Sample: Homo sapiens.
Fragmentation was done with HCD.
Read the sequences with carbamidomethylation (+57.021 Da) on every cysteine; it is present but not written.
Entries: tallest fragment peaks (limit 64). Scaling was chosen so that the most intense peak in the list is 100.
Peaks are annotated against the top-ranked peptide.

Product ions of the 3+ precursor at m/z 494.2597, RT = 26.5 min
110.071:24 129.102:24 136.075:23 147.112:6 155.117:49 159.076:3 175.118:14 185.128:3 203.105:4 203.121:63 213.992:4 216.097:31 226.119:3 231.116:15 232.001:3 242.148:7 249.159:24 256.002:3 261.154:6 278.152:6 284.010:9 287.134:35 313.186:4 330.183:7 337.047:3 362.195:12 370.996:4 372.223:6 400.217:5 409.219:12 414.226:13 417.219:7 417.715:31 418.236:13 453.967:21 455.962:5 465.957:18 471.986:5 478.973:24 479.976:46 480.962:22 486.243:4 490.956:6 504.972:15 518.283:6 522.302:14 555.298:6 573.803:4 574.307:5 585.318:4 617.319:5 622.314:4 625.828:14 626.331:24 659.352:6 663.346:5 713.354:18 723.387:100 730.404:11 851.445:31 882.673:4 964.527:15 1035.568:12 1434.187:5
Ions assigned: y1 = 175.12, y4 = 418.24, y5 = 555.30, y5^2 = 278.15, y6 = 626.33, y7 = 723.39, y7^2 = 362.20, y8 = 851.45, y9 = 964.53, y10 = 1035.57, y10^2 = 518.28, y12^2 = 625.83, b2 = 231.12, y8-H2O^2 = 417.22, y8-NH3^2 = 417.72, y11-NH3^2 = 573.80, y12-NH3^2 = 617.32, a2 = 203.12, int. AI = 185.13, int. SQ = 216.10, int. QP = 226.12, int. IQ = 242.15, int. SQA = 287.13, int. QAI = 313.19, int. SQAI = 400.22, immonium H = 110.07, y11-NH3^2 M+1 = 574.31
Best hit: VMSQAIQPAHATAR (confidence 99%)
Mods: none; Molecular formula: C62H105N21O19S; Theoretical neutral mass: 1479.7616 Da; Precursor error: -2.9 ppm; Explained intensity: 53%; Bond coverage: 9 of 13; Organism: Homo sapiens; Precursor neutral mass: 1479.757 Da